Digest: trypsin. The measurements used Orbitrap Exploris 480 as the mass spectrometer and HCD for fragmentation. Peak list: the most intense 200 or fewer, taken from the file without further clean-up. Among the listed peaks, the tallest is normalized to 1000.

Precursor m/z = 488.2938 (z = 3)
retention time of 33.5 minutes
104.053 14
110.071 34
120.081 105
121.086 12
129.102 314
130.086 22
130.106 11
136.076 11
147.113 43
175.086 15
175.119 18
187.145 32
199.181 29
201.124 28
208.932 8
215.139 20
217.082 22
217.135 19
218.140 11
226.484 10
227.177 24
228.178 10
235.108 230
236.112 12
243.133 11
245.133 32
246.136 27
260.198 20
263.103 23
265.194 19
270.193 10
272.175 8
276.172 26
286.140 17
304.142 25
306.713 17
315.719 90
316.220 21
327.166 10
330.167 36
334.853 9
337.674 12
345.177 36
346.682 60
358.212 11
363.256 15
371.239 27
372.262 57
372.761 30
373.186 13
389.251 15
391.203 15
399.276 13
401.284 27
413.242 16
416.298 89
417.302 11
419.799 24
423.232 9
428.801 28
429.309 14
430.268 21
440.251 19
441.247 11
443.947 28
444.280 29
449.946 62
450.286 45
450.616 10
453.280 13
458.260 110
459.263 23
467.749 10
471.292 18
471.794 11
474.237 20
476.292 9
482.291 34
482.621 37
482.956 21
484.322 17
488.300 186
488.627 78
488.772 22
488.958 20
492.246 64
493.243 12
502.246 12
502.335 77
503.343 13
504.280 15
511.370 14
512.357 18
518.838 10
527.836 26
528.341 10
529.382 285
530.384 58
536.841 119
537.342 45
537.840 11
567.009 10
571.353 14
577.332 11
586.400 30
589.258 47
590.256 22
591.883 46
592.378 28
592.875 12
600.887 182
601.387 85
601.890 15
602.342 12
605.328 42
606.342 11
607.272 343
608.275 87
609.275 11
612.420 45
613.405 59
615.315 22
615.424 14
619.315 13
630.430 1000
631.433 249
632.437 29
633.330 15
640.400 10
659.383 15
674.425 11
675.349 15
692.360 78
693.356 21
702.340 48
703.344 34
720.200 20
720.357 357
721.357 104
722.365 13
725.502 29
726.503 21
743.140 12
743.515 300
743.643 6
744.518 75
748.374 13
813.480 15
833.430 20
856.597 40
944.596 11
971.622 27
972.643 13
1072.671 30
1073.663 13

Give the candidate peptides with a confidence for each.
DFKTDILTIRLK
Estimated confidence: near certain

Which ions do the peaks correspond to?
y1 (147.113); y2 (260.198); y3 (416.298); y4 (529.382); y4++ (265.194); y5 (630.430); y5++ (315.719); y6 (743.515); y6++ (372.262); y7 (856.597); y7++ (428.801); y8 (971.622); y9 (1072.671); y9++ (536.841); y10++ (600.887); y11++ (674.425); b2 (263.103); b3 (391.203); b4 (492.246); b5 (607.272); b5++ (304.142); b6 (720.357); b8++ (467.749); b10++ (602.342); y1-H2O (129.102); y1-NH3 (130.086); y3-NH3 (399.276); y4-H2O (511.370); y4-NH3 (512.357); y5-H2O (612.420); y5-NH3 (613.405); y5-H2O++ (306.713); y6-H2O (725.502); y6-H2O++ (363.256); y7-H2O++ (419.799); y9-H2O++ (527.836); y10-H2O++ (591.883); b3-H2O (373.186); b4-H2O (474.237); b5-H2O (589.258); b6-H2O (702.340); a2 (235.108); a6 (692.360); parent-H2O+++ (482.291); parent-NH3+++ (482.621); int LT-CO (187.145); int IL-CO (199.181); int LT (215.139); int TD (217.082); int IL (227.177); int IR (270.193); int FK (276.172); int KTD-H2O (327.166); int TDI (330.167); int KTD (345.177); int TIR (371.239); int KTDI (458.260); int LTIR (484.322); imm. F (120.081); imm. F 13C (121.086); y1-H2O 13C (130.106); a2 13C (236.112); y5++ 13C (316.220); y6++ 13C (372.761); y3 13C (417.302); int KTDI 13C (459.263); parent-NH3+++ 13C (482.956); y9-H2O++ 13C (528.341); y4 13C (530.384); y9++ 13C (537.342); y9++ 13C2 (537.840); b5-H2O 13C (590.256); y10++ 13C (601.387); y10++ 13C2 (601.890); b5 13C (608.275); b5 13C2 (609.275); y5 13C (631.433); y5 13C2 (632.437); b6-H2O 13C (703.344); b6 13C (721.357); b6 13C2 (722.365); y6-H2O 13C (726.503); y6 13C (744.518)

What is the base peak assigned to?
m/z: 630.430 | Ion: y5 | Description: the last 5 residues (TIRLK), charge 1+

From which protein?
PEGA domain-containing protein (Amuc_1752, B2UML4), residues 99 to 110.